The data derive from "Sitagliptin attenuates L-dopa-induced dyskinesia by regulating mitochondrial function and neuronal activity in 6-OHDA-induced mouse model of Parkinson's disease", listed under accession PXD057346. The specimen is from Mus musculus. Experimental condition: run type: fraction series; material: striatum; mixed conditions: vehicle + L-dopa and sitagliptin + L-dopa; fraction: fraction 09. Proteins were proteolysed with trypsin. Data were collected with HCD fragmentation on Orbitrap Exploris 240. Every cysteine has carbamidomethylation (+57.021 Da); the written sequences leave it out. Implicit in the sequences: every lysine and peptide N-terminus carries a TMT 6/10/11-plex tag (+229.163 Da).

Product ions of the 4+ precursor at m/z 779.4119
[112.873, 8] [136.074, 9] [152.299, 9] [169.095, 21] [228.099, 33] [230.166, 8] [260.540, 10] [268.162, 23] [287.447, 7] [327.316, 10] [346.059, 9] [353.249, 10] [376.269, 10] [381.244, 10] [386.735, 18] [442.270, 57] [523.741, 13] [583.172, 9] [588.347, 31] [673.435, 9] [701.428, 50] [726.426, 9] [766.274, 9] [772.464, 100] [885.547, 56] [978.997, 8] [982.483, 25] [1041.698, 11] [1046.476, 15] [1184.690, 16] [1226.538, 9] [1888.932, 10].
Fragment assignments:
  442.270 y4
  1046.476 y10
  523.741 y10^2
  588.347 b4
  701.428 b5
  772.464 b6
  885.547 b7
  1184.690 b10
  982.483 y10-64
  1226.538 y12-64
  673.435 a5
  169.095 internal PA
  268.162 internal PAV
  381.244 internal PAVI
  230.166 tag ion
Possible sequences:
1. LSTGIALIGEPAVIFLDEPSTGM(ox)DPVAR 0.90
Modifications: oxidation on M23
Formula: C136[13C]4H229N32[15N]O44S
Error: -10.8 ppm
Matched intensity: 70%
Cleavages seen: 7 of 27
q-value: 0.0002
Organism: Mus musculus